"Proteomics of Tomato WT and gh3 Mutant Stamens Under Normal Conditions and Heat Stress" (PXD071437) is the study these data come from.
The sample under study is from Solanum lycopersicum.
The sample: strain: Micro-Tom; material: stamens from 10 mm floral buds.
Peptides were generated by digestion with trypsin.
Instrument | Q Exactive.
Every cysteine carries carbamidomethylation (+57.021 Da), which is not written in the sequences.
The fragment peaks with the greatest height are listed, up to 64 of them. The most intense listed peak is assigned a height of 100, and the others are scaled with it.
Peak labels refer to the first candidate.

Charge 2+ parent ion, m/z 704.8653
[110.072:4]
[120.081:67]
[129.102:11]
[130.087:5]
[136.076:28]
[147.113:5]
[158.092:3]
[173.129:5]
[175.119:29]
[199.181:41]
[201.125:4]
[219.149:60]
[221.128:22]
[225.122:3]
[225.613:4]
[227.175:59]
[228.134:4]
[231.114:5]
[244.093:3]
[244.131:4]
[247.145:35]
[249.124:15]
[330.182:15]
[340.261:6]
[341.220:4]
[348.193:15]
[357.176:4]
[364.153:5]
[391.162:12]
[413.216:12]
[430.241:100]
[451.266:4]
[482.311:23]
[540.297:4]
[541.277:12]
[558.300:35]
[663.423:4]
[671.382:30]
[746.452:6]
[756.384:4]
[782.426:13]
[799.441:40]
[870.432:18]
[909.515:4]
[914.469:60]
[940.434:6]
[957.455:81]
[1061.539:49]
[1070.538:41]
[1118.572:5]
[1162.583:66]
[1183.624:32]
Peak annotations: imm. F = 120.081 | y1-NH3 = 158.092 | y1 = 175.119 | a2 = 219.149 | FT-CO internal = 221.128 | FT-H2O internal = 231.114 | DQ internal = 244.093 | b2 = 247.145 | FT internal = 249.124 | b3-H2O = 330.182 | b3 = 348.193 | DQL internal = 357.176 | TFD internal = 364.153 | FDQ internal = 391.162 | y4-NH3 = 413.216 | y4 = 430.241 | y5-NH3 = 541.277 | y5 = 558.300 | y6 = 671.382 | y7 = 799.441 | y8 = 914.469 | y9 = 1061.539 | y10 = 1162.583
Putative peptide: VFTFDQLQPSAR
P(correct): 99%
Other candidates: -
PTMs: none | Elemental formula: C64H97N17O19 | Calculated monoisotopic mass: 1407.7147 Da | Bond coverage: 8 of 11 | Protein: Protein GPR107 (LOC101247112, A0A3Q7FMM0) | Taxon: Solanum lycopersicum | Measured neutral mass: 1407.716 Da
Apparently also in the isolation window: LILISNNCPPLR (2+), giving b2 = 227.175 | b3 = 340.261 | y4 = 482.311 | y6 = 756.384 | y8 = 957.455 | y9 = 1070.538 | y10 = 1183.624